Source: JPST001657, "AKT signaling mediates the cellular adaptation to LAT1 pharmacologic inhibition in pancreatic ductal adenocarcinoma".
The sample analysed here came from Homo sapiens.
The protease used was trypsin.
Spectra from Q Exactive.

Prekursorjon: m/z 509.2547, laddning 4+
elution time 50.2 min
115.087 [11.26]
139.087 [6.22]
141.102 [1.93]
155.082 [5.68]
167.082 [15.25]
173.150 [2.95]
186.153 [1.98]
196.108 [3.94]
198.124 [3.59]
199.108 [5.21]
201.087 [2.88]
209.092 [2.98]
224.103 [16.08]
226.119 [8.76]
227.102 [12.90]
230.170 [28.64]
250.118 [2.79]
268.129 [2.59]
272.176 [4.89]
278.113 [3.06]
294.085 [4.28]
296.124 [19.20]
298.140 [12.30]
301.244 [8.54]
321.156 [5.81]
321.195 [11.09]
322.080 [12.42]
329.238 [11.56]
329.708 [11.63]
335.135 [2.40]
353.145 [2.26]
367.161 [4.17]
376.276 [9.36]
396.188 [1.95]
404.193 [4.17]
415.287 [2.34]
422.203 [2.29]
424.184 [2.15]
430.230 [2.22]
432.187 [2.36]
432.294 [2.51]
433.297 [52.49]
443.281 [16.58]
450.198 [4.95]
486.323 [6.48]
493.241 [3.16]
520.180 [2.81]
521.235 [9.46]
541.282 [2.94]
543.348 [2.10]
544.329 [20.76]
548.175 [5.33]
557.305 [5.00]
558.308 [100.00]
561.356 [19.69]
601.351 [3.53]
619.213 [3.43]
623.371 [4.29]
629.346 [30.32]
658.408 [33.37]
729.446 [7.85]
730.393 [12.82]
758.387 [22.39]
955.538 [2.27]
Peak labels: 376.28 y1 +K[+229.1629], 433.30 y2 +G, 561.36 y3 +Q, 658.41 y4 +P, 329.71 y4(2+), 729.45 y5 +A, 955.54 y7 +PE, 329.24 b1 +[+229.1629]-V, 443.28 b2 +N, 558.31 b3 +D, 629.35 b4 +A, 758.39 b5 +E, 543.35 y3-H2O, 544.33 y3-NH3, 321.20 y4-NH3(2+), 541.28 b3-NH3, 301.24 a1, 415.29 a2, 601.35 a4, 730.39 a5, 155.08 int. PG, 198.12 int. PQ-CO, 199.11 int. EP-CO, 201.09 int. AE, 209.09 int. EP-H2O, 226.12 int. PQ, 227.10 int. EP, 298.14 int. AEP, 322.08 int. PGS[+79.9663], 548.18 int. PGS[+79.9663]PE, 619.21 int. PGS[+79.9663]PEA, 230.17 intact tag
Proposed sequence: [+229.1629]-VNDAEPGS[+79.9663]PEAPQGK[+229.1629]
Match confidence: 0.99
Mods: a TMT 6/10/11-plex tag on the N-terminus, phosphorylation on S8 and a TMT 6/10/11-plex tag on K15; Molecular formula: C78[13C]8H139N20[15N]2O32P; Theoretical neutral mass: 2032.9872 Da; Bonds covered: 11 of 14; Taxon: Homo sapiens